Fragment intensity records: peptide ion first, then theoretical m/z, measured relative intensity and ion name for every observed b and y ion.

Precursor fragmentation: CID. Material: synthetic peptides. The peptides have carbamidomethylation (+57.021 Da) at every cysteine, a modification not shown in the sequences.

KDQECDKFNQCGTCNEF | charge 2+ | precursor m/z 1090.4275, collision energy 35
	1007.888   1.00 b16^2
	943.367   0.97 b15^2
	1404.567   0.87 y11
	776.288   0.82 b6
	1293.553   0.75 b10
	1165.494   0.72 b9
	904.383   0.70 b7
	887.302   0.51 y7
	1051.451   0.48 b8
	1129.404   0.45 y9
	1453.583   0.43 b11
	1015.361   0.40 y8
	886.345   0.39 b14^2
	1276.472   0.39 y10
	968.867   0.22 y15^2
	1026.380   0.19 y16^2
	1679.625   0.16 y13
	501.230   0.15 b4
	569.202   0.13 y4
	1519.594   0.10 y12
	1808.667   0.10 y14
	727.272   0.09 y6
	806.330   0.07 b13^2
	1510.605   0.07 b12
	1611.653   0.07 b13
	526.229   0.06 b8^2
	840.316   0.06 y13^2
	372.188   0.04 b3
	1771.683   0.04 b14
	409.172   0.03 y3
	702.787   0.03 y11^2
	760.301   0.03 y12^2
	661.261   0.01 b5

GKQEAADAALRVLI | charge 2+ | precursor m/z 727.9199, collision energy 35
	662.373   1.00 b13^2
	699.409   0.87 y13^2
	700.326   0.72 b7
	755.514   0.60 y7
	605.831   0.42 b12^2
	941.578   0.36 y9
	556.296   0.34 b11^2
	1012.615   0.31 y10
	684.477   0.29 y6
	870.541   0.27 y8
	613.440   0.23 y5
	500.355   0.19 y4
	1141.658   0.15 y11
	842.400   0.14 b9
	443.225   0.11 b4
	585.299   0.11 b6
	771.363   0.09 b8
	514.262   0.08 b5
	955.484   0.08 b10
	1111.585   0.08 b11
	635.362   0.06 y12^2
	478.246   0.05 b10^2
	571.332   0.05 y11^2
	1210.654   0.04 b12
	314.182   0.03 b3
	386.185   0.03 b8^2
	471.293   0.03 y9^2
	1269.716   0.03 y12
	245.186   0.02 y2
	344.254   0.02 y3
	350.667   0.02 b7^2
	421.704   0.02 b9^2
	1323.738   0.02 b13

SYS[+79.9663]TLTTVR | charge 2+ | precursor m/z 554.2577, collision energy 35
	476.283   1.00 y4
	857.413   0.82 y7
	251.103   0.48 b2
	375.235   0.43 y3
	589.367   0.30 y5
	690.414   0.28 y6
	274.187   0.15 y2
	175.119   0.09 y1
	418.101   0.09 b3
	510.742   0.09 y8^2
	632.233   0.09 b5
	519.149   0.07 b4
	733.280   0.05 b6
	295.187   0.03 y5^2
	429.210   0.03 y7^2
	933.396   0.03 b8
	834.328   0.02 b7

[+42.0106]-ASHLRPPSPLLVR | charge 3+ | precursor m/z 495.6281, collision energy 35
	574.369   1.00 y10^2
	517.827   0.41 y9^2
	642.899   0.29 y11^2
	451.230   0.23 b4
	686.415   0.18 y12^2
	439.777   0.16 y8^2
	606.348   0.16 b11^2
	338.146   0.15 b3
	597.408   0.14 y5
	607.331   0.12 b5
	444.738   0.10 b8^2
	549.806   0.08 b10^2
	299.208   0.06 y5^2
	878.546   0.06 y8
	175.119   0.05 y1
	304.169   0.05 b5^2
	387.271   0.05 y3
	352.696   0.03 b6^2
	655.883   0.03 b12^2
	781.493   0.03 y7
	201.087   0.02 b2
	226.119   0.02 b4^2
	391.250   0.02 y7^2
	401.222   0.02 b7^2
	500.355   0.02 y4
	684.440   0.02 y6
	888.469   0.02 b8
	274.187   0.01 y2
	342.724   0.01 y6^2
	704.384   0.01 b6

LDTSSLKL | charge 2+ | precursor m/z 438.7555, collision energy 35
	648.393   1.00 y6
	229.118   0.47 b2
	745.409   0.40 b7
	373.281   0.20 y3
	547.345   0.20 y5
	617.314   0.17 b6
	460.313   0.13 y4
	763.420   0.13 y7
	132.102   0.10 y1
	260.197   0.10 y2
	330.166   0.10 b3
	417.198   0.07 b4
	324.700   0.03 y6^2
	504.230   0.03 b5

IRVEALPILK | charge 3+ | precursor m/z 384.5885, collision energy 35
	470.334   1.00 y4
	235.670   0.63 y4^2
	341.716   0.45 b6^2
	327.731   0.41 y6^2
	569.341   0.39 b5
	682.425   0.19 b6
	249.655   0.05 b4^2
	285.174   0.05 b5^2
	292.213   0.05 y5^2
	498.303   0.05 b4
	441.787   0.04 y8^2
	583.418   0.04 y5
	373.281   0.03 y3
	519.837   0.03 y9^2
	654.455   0.03 y6
	185.134   0.02 b3^2
	260.197   0.02 y2
	270.192   0.02 b2
	503.326   0.02 b9^2
	147.113   0.01 y1

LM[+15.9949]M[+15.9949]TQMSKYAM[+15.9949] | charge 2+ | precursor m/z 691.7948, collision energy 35
	1217.536   1.00 b10
	615.281   0.77 y5
	746.321   0.72 y6
	1122.463   0.69 y9
	609.272   0.41 b10^2
	1146.499   0.41 b9
	528.249   0.38 y4
	975.427   0.36 y8
	635.253   0.33 y10^2
	637.268   0.33 b5
	983.436   0.31 b8
	400.154   0.28 y3
	768.309   0.28 b6
	261.127   0.23 b2
	874.380   0.23 y7
	237.090   0.21 y2
	509.210   0.18 b4
	573.753   0.15 b9^2
	855.341   0.15 b7
	408.162   0.13 b3
	561.735   0.13 y9^2
	492.222   0.05 b8^2